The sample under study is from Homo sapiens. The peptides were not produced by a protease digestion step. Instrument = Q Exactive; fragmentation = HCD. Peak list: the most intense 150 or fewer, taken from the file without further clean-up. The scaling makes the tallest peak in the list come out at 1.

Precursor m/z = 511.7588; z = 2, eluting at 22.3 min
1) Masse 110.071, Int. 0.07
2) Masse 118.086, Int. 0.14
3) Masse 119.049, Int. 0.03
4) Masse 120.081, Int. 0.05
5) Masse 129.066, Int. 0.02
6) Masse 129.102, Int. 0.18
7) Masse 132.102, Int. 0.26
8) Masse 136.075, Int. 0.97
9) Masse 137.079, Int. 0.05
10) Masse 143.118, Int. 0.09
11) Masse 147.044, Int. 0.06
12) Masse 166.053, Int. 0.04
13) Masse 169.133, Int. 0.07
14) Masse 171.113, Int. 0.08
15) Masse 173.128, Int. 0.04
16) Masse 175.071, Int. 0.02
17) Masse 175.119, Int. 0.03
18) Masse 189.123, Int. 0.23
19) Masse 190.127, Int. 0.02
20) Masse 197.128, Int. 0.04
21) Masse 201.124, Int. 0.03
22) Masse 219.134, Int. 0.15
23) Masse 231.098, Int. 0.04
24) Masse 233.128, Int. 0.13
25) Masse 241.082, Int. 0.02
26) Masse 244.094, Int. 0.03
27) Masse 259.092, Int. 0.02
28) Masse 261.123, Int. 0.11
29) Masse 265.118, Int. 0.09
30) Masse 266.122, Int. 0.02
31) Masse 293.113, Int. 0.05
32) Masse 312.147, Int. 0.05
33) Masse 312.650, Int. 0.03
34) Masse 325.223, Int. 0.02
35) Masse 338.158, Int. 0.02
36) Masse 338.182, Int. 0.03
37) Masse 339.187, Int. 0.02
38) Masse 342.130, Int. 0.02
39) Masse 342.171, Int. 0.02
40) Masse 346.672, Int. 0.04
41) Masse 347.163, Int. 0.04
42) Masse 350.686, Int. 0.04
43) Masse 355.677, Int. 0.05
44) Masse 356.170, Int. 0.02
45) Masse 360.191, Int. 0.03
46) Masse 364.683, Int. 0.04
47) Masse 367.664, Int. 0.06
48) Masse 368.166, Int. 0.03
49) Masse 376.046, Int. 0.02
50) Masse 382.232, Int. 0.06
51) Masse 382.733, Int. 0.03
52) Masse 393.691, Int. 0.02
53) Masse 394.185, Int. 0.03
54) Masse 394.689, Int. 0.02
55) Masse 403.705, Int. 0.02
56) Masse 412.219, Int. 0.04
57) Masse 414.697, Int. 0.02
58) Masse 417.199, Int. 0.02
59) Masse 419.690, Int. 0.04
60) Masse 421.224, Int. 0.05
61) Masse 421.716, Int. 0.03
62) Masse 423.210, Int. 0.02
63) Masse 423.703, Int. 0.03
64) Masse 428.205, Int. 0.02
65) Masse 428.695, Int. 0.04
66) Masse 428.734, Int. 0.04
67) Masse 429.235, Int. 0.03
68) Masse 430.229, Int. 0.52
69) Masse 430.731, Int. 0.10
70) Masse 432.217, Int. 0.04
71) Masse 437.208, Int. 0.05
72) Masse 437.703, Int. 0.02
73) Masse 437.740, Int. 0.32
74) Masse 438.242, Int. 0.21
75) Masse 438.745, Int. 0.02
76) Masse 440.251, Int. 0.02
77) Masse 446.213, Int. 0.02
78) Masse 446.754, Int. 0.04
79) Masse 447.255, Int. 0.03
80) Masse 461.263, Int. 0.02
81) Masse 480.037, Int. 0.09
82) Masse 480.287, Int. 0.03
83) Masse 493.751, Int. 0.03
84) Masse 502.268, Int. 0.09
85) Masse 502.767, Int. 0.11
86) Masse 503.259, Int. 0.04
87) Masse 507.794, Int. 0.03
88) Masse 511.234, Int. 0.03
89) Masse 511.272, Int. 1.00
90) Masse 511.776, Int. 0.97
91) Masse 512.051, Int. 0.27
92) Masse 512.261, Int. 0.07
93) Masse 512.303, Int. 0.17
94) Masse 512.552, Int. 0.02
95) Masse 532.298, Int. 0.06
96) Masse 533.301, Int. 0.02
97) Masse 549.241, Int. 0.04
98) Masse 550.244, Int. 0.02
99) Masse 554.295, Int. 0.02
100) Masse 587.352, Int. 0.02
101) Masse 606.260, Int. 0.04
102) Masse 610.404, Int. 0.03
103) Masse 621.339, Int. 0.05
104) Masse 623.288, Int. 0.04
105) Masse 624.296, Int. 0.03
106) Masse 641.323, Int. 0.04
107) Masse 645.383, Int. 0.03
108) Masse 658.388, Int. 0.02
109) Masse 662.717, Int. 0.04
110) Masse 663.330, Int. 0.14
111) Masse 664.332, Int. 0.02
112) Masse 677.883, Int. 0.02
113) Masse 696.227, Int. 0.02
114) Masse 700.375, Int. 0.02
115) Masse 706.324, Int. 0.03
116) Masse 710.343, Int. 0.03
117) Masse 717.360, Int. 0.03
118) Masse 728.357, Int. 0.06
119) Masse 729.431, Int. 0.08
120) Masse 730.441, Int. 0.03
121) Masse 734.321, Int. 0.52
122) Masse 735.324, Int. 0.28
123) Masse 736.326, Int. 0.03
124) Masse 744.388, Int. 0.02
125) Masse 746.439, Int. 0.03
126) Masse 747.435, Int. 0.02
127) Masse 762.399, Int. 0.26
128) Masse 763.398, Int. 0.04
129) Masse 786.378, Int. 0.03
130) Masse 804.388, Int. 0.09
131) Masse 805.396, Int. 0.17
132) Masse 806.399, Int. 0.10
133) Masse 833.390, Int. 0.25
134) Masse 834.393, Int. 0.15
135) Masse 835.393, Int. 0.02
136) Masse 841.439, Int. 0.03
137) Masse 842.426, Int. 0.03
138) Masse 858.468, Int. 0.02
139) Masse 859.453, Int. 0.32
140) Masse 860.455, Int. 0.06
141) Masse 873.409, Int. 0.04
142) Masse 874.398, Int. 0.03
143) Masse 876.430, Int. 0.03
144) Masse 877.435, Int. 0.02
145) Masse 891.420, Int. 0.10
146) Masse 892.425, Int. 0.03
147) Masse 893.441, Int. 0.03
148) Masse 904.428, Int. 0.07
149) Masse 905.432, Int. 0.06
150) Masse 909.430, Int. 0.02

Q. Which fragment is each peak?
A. 132.102 [y_1], 219.134 [y_2], 663.330 [y_6], 762.399 [y_7], 859.453 [y_8], 430.229 [y_8++], 261.123 [b_2], 360.191 [b_3], 717.360 [b_6], 804.388 [b_7], 891.420 [b_8], 446.213 [b_8++], 201.124 [y_2-H2O], 744.388 [y_7-H2O], 841.439 [y_8-H2O], 842.426 [y_8-NH3], 421.224 [y_8-H2O++], 421.716 [y_8-NH3++], 786.378 [b_7-H2O], 393.691 [b_7-H2O++], 394.185 [b_7-NH3++], 873.409 [b_8-H2O], 874.398 [b_8-NH3], 437.208 [b_8-H2O++], 437.703 [b_8-NH3++], 233.128 [a_2], 169.133 [int PV-CO], 175.071 [int SS], 197.128 [int PV], 325.223 [int PVK], 440.251 [int PVKD], 554.295 [int PVKDN], 641.323 [int PVKDNS], 136.075 [immonium Y], 137.079 [immonium Y iso1], 394.689 [b_7-NH3++ iso1], 430.731 [y_8++ iso1], 664.332 [y_6 iso1], 763.398 [y_7 iso1], 860.455 [y_8 iso1], 892.425 [b_8 iso1]

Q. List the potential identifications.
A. YPVKDNSSL
Confidence: 99%

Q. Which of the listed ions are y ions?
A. y1, y2, y6, y7 and y8.

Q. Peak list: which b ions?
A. b2, b3, b6, b7 and b8.